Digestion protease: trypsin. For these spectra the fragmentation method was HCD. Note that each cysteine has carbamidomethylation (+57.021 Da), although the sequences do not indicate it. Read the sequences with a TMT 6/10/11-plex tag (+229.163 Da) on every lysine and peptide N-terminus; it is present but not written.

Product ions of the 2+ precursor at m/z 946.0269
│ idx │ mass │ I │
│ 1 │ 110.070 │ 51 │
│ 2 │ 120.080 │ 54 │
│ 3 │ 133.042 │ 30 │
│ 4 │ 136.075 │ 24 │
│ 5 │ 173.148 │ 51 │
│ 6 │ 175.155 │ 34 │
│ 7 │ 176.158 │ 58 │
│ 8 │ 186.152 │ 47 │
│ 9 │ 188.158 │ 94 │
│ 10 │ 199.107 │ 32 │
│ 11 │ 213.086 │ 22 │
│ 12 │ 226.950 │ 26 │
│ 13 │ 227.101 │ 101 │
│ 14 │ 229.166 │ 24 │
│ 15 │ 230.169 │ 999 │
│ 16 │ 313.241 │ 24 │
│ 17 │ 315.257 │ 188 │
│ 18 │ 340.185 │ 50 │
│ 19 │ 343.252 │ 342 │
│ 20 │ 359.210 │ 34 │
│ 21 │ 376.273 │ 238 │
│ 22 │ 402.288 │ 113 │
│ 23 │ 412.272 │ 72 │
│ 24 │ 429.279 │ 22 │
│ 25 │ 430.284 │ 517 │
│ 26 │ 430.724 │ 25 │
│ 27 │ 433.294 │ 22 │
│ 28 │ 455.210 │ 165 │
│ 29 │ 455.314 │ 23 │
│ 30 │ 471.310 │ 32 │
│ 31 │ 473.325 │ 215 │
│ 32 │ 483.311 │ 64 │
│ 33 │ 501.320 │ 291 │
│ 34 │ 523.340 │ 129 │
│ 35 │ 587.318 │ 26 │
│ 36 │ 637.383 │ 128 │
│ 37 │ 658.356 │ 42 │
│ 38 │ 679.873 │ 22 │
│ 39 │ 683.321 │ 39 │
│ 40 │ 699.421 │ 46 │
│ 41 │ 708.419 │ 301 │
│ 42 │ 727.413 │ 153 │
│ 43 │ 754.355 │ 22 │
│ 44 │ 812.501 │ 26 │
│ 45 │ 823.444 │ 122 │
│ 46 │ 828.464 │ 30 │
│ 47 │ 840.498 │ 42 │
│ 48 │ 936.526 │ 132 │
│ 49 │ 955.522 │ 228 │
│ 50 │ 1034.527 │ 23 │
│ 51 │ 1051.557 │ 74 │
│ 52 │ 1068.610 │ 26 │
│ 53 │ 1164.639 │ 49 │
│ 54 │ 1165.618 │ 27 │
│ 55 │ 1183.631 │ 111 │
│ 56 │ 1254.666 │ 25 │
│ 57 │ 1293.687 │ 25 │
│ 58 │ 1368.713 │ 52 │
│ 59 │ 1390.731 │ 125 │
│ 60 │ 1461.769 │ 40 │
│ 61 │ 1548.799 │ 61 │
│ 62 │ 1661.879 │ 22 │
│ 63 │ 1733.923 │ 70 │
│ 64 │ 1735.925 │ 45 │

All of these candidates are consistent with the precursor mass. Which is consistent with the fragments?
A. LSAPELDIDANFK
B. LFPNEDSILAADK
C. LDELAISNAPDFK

The answer is LSAPELDIDANFK, option A. Number of matched b and y ions: 22 for A, 4 for B and 6 for C.

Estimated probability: 99%
Interpreted peaks: immonium F (120.080), PE-CO internal (199.107), PE internal (227.101), tag ion (230.169), a1 (315.257), PEL internal (340.185), b1 (343.252), y1 (376.273), a2 (402.288), b2-H2O (412.272), b2 (430.284), PELD internal (455.210), a3 (473.325), b3-H2O (483.311), b3 (501.320), y2 (523.340), y3 (637.383), PELDID internal (683.321), a5 (699.421), y4 (708.419), b5 (727.413), a6 (812.501), y5 (823.444), b6 (840.498), y6 (936.526), b7 (955.522), y7-NH3 (1034.527), y7 (1051.557), b8 (1068.610), y8 (1164.639), b9-H2O (1165.618), b9 (1183.631), b10 (1254.666), y9 (1293.687), b11 (1368.713), y10 (1390.731), y11 (1461.769), y12 (1548.799)